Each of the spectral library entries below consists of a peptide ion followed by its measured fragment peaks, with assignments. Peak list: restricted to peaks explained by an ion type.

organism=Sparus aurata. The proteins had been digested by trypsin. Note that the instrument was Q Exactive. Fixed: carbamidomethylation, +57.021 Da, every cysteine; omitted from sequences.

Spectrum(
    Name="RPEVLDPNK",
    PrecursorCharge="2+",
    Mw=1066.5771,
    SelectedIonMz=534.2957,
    MZ=[84.045,84.081,86.097,87.056,101.108,102.055,112.087,129.102,130.086,147.113,184.108,185.092,199.108,201.124,209.092,212.103,213.087,227.102,229.118,243.145,244.129,254.161,261.156,340.197,341.182,358.208,366.177,383.204,454.277,482.273,525.784,554.282,567.359,595.356,651.333,692.372,693.355,710.383,921.479],
    rel_int=[323,2639,915,124,131,299,356,4777,1647,2257,295,215,130,519,328,2173,507,172,287,192,805,359,1910,556,1511,7802,141,402,211,846,252,122,251,731,331,388,810,9999,477],
    ann=["imm(E-18)","imm(K-17)","imm(L/I)","imm(N)","imm(K)","imm(E)","imm(R-17)","y(1)-18","y(1)-17","y(1)","int PN-28","int DP-28","int PE-28","int EV-28","int PE-18","int PN","int DP","int PE","int EV","y(2)-18","y(2)-17","b(2)","y(2)","y(3)-18","y(3)-17","y(3)","b(3)-17","b(3)","a(4)","b(4)","prec-17^2+","int PEVLD","a(5)","b(5)","int PEVLDP","b(6)-18","b(6)-17","b(6)","b(8)"]
)
Reliability: very strong, 99%

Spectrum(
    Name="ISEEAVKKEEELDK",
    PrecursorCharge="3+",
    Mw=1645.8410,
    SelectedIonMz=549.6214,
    MZ=[129.102,130.086,147.113,173.128,201.123,262.139,346.124,417.161,509.774,516.230,594.827,633.303,650.338,659.350,714.861,723.867,744.340,762.354,767.385,872.436,890.444,1018.543,1117.612],
    rel_int=[5971,2317,3772,2479,1631,1141,1661,1865,1101,722,925,792,845,1175,890,2514,795,1284,9999,939,2322,2778,1217],
    ann=["y(1)-18","y(1)-17","y(1)","a(2)","b(2)","y(2)","int SEE","int SEEA","y(8)^2+","int KEEE","y(10)^2+","y(5)","y(11)-18^2+","y(11)^2+","y(12)-18^2+","y(12)^2+","y(6)-18","y(6)","y(13)^2+","y(7)-18","y(7)","y(8)","y(9)"]
)
Reliability: very strong, 99%

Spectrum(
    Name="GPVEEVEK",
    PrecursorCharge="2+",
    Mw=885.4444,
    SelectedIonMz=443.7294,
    MZ=[70.066,72.081,84.045,84.081,101.108,102.055,127.087,129.102,130.086,147.113,155.081,169.133,197.128,201.123,211.107,226.155,229.118,241.081,254.150,258.144,259.092,276.155,340.149,358.160,365.178,375.222,406.211,415.217,455.211,457.227,486.255,487.202,494.220,504.266,615.296,633.308,732.376],
    rel_int=[9999,3088,587,1805,151,884,7651,2425,1307,2485,7865,1091,781,464,267,938,625,160,739,1282,674,1474,361,886,238,1015,166,2068,229,200,286,188,232,745,535,2041,1348],
    ann=["imm(P)","imm(V)","imm(E-18)","imm(K-17)","imm(K)","imm(E)","a(2)","y(1)-18","y(1)-17","y(1)","b(2)","int PV-28","int PV","int VE-28","int VE-18","a(3)","int VE","int EE-18","b(3)","y(2)-18","int EE","y(2)","int VEE-18","int VEE","b(4)-18","y(3)","y(7)-18^2+","y(7)^2+","int PVEE","int VEEV","y(4)-18","int EEVE","b(5)-18","y(4)","y(5)-18","y(5)","y(6)"]
)
Reliability: very strong, 99%

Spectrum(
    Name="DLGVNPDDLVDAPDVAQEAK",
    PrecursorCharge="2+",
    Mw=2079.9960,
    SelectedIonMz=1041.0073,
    MZ=[213.086,229.118,286.140,442.159,546.289,645.357,857.434,928.476,1043.500,1142.549,1255.660,1582.753],
    rel_int=[1925,2556,9999,5390,4626,2658,8388,5434,6396,2844,2817,8090],
    ann=["int PD","b(2)","b(3)","int NPDD","y(5)","y(6)","y(8)","y(9)","y(10)","y(11)","y(12)","y(15)"]
)
Reliability: very strong, 99%